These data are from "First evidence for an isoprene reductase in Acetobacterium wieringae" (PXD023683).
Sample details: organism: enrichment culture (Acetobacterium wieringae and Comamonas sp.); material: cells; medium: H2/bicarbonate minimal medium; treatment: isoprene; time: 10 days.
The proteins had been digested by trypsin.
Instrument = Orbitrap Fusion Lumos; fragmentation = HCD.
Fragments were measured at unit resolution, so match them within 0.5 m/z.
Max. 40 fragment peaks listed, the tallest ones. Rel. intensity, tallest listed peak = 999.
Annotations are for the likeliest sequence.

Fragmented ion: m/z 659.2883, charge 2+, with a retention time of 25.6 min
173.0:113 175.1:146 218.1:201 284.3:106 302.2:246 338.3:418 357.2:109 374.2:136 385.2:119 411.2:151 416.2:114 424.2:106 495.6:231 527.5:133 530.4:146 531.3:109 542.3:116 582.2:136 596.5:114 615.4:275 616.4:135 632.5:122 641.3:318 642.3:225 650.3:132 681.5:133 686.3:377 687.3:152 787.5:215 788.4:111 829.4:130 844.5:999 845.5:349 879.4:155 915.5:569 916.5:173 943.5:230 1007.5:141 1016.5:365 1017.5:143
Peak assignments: 175.1 y1 | 338.3 y2 | 615.4 y5 | 686.3 y6 | 787.5 y7 | 844.5 y8 | 915.5 y9 | 1016.5 y10 | 173.0 b2 | 302.2 b3 | 531.3 b6 | 385.2 b4-H2O | 650.3 p-H2O²⁺ | 616.4 y5 13C | 687.3 y6 13C | 788.4 y7 13C | 845.5 y8 13C | 916.5 y9 13C | 1017.5 y10 13C
Ranking:
#1 N(deam)GETAGTAGYGYR, near certain, 98%
Molecular formula: C55H80N16O22
Precursor mass error: -1.0 ppm
Measured neutral mass: 1316.562 Da
Order taken from the database: N1-G2, G9-G11